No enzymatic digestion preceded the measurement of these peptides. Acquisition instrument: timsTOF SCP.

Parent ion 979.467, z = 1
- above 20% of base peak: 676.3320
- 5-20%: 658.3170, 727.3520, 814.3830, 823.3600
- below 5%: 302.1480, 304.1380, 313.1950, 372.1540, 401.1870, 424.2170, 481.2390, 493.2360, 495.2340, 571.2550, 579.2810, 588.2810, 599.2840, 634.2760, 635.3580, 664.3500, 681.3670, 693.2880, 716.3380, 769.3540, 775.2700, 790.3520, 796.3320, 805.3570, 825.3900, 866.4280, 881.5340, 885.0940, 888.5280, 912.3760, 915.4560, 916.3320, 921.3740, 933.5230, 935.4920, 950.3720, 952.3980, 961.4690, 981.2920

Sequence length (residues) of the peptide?
The peptide is 9 residues long.

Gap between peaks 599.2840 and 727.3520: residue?
With a residue mass of 128.0586, glutamine (Q) matches the gap of 128.0680.

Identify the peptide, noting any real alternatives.
GVM(ox)PPTQSF
Est. probability: 0.99

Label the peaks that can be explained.
mz,ion
304.1380,b3
401.1870,b4
424.2170,PPTQ internal
579.2810,y5
599.2840,b6
658.3170,y6-H2O
676.3320,y6
727.3520,b7
805.3570,y7-H2O
814.3830,b8
823.3600,y7
915.4560,precursor-CH4SO
961.4690,precursor-H2O